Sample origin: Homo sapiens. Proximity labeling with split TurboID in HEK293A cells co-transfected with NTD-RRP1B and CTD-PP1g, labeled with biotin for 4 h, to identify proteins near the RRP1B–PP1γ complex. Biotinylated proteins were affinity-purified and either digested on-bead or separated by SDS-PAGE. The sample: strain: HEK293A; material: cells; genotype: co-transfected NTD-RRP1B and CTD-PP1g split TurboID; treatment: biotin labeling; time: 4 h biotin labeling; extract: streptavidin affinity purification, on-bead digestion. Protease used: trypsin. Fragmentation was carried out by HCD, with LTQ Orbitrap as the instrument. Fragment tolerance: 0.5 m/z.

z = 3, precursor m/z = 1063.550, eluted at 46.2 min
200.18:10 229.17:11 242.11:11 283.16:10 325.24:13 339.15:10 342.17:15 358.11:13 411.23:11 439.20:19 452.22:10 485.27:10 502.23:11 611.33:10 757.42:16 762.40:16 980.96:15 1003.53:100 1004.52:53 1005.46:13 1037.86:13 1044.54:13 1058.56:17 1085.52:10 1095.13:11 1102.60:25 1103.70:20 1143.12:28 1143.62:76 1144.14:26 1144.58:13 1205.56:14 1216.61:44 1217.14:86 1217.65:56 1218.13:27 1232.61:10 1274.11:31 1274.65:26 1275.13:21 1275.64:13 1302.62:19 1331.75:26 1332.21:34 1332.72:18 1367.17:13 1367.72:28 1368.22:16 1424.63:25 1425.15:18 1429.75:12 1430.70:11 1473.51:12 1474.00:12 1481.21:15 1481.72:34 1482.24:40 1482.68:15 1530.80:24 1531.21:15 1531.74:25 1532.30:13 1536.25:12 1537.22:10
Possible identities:
1. KVNNADDFPNLFRQVQAEVPGSPIFVMR | 0.99
Elemental formula: C143H222N40O41S | Explained intensity: 45% | Taxon: Homo sapiens | Order not fixed by the main ion series: P9-N10, F12-R13, Q14-Q16, A17-E18, P20-S22, P23-R28
Assignments:
a2+: 200.18
b3-NH3+: 325.24
b3+: 342.17
b4-NH3+: 439.20
y9++: 502.23
b7+: 757.42
y6+: 762.40
y17++: 980.96
y9+: 1003.53
y9+ isotope: 1004.52
y18++: 1037.86
y10+: 1102.60
y10+ isotope: 1103.70
y20++: 1143.12
y21++: 1217.14
y22++: 1274.11
y12+: 1302.62
y23++: 1331.75
y24++: 1367.17
y25++: 1424.63
y26++: 1481.72
y27++: 1530.80
b13+: 1531.74